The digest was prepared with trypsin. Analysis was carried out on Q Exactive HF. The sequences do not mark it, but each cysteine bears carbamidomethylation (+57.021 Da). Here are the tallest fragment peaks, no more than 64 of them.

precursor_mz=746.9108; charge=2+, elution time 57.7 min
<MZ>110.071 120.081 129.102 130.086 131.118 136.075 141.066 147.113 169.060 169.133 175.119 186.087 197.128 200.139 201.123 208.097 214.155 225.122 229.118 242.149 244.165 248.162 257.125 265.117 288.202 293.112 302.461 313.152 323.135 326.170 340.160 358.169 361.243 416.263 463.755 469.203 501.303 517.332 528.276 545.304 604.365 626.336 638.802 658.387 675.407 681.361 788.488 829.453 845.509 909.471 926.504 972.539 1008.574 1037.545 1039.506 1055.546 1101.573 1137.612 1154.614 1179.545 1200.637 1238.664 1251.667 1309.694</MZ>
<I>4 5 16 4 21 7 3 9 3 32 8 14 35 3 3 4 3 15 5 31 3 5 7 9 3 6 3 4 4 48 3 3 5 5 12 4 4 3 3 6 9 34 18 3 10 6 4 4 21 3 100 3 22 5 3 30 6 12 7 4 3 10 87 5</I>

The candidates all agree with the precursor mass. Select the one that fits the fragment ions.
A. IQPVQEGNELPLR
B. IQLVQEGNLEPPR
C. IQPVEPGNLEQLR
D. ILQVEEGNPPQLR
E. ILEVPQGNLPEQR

Best fit: C
Counting the matched b and y ions gives 8 for A, 5 for B, 14 for C, 4 for D and 2 for E.

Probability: 99%
Annotation: 926.504 [y_8]; 1251.667 [y_11]; 326.170 [int. PVE]; 197.128 [int. PV]; 626.336 [y_11++]; 169.133 [int. PV-CO]; 242.149 [b_2]; 1055.546 [y_9]; 225.122 [b_2-NH3]; 463.755 [y_8++]; 175.119 [y_1]; 1154.614 [y_10]; 545.304 [y_4]; 681.361 [y_12-H2O++]; 229.118 [int. VE]; 416.263 [y_3]; 1037.545 [y_9-H2O]; 829.453 [y_7]; 201.123 [int. VE-CO]; 528.276 [y_9++]; 214.155 [a_2]; 909.471 [y_8-NH3]; 658.387 [y_5]; 288.202 [y_2]
Apparently also in the isolation window: ANATEYGLASGVLTK [z=2] - 147.113 [y_1]; 186.087 [b_2]; 248.162 [y_2]; 257.125 [b_3]; 358.169 [b_4]; 361.243 [y_3]; 517.332 [y_5]; 604.365 [y_6]; 675.407 [y_7]; 788.488 [y_8]; 845.509 [y_9]; 1008.574 [y_10]; 1137.612 [y_11]; 1238.664 [y_12]; 1309.694 [y_13]